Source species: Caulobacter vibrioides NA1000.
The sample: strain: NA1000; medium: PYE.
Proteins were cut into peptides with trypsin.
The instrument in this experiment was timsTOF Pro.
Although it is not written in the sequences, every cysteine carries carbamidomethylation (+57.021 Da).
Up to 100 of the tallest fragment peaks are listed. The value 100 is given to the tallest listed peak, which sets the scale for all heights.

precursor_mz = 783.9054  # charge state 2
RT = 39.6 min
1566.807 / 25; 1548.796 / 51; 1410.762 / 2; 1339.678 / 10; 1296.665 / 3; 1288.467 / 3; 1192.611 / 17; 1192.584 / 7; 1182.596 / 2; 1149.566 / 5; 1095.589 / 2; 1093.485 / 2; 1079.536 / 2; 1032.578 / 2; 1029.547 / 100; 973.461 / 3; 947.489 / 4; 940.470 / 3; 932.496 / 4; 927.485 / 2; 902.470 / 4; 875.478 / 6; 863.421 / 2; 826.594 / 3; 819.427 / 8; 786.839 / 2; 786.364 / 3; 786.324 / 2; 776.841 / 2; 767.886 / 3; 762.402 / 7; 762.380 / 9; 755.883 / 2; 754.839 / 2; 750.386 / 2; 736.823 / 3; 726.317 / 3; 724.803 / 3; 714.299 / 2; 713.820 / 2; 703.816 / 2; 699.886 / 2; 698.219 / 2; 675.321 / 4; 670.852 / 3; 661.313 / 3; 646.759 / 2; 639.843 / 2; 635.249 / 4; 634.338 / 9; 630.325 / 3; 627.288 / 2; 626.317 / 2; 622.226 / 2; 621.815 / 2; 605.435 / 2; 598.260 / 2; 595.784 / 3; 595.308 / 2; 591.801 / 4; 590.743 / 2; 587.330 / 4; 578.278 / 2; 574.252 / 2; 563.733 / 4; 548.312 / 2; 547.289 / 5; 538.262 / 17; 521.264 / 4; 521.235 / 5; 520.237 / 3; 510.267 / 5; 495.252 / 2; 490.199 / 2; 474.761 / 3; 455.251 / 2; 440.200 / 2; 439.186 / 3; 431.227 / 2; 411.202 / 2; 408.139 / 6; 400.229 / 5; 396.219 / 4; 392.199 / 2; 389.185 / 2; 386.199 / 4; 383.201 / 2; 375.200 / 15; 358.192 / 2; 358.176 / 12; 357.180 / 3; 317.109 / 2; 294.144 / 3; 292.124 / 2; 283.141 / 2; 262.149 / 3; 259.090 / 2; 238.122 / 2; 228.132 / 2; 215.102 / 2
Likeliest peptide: QVFYPGLQSFPQR
Probability: 99%
Modifications: none | Formula: C74H107N19O19 | Intensity explained: 50% | Bond coverage: 9 of 12 | Source protein: L-methionine gamma-lyase (CCNA_03271, A0A0H3CCV9) | Protein positions: 286-298 | Taxon: Caulobacter vibrioides | Observed mass: 1565.796 Da | Specificity: one end was not made by the enzyme
Annotated peaks: 228.132 -> b2; 358.176 -> b3-NH3; 375.200 -> b3; 383.201 -> y3-NH3; 386.199 -> internal-GLQS; 400.229 -> y3; 431.227 -> internal-YPGL; 510.267 -> a4; 521.235 -> b4-NH3; 538.262 -> b4; 547.289 -> y4; 630.325 -> internal-PGLQSF; 634.338 -> y5; 675.321 -> b6-NH3; 762.380 -> y6; 875.478 -> y7; 932.496 -> y8; 1029.547 -> y9; 1149.566 -> b10-H2O; 1192.611 -> y10; 1339.678 -> y11; 1566.807 -> precursor